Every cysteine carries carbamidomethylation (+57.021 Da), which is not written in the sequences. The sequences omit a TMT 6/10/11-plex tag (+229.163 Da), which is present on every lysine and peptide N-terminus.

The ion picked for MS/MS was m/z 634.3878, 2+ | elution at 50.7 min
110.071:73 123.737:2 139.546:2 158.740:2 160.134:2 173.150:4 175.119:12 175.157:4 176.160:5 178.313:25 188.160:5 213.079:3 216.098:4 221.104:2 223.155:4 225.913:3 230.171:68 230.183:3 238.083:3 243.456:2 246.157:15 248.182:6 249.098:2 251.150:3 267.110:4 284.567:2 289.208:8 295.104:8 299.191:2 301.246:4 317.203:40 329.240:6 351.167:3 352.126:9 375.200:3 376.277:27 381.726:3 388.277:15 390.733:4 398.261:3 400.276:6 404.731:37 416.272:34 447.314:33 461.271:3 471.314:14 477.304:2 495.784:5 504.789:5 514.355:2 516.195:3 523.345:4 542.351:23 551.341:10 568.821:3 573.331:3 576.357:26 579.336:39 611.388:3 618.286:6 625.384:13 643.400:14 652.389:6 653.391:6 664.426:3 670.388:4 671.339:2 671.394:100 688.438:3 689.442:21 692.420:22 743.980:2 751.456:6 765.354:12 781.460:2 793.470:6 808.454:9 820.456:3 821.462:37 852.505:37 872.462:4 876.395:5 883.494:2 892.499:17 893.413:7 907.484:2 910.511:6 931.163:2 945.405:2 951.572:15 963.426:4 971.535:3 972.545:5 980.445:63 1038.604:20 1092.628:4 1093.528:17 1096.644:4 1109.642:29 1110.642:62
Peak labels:
230.171	whole tag
317.203	b1
579.336	b3
821.462	b5
852.505	y5
416.272	b2
447.314	y2
376.277	y1
576.357	y3
692.420	b4
689.442	y4
892.499	b6
388.277	a2
951.572	y6
625.384	p-H2O(2+)
551.341	a3
289.208	a1
793.470	a5
664.426	a4
398.261	b2-H2O
Suggested sequence: SVYLEAK
Estimated confidence: firm
Close rivals: none in contention
Precursor mass error: +1.7 ppm | Neutral mass: 1266.761 Da
Looks chimeric with: VAAAEHISQFNEEAR (3+, m/z 634.33): y1 175.119, y2 246.157, y3 375.200, b2 400.276, b3 471.314, b4 542.351, y5 618.286, b5 671.394, y6 765.354, b6 808.454, y7 893.413, y8 980.445, y9 1093.528

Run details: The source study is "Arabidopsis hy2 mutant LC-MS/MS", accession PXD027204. Biological source: Arabidopsis thaliana. Enzyme used for proteolysis: trypsin. Instrument and fragmentation method: Orbitrap Fusion Lumos, HCD.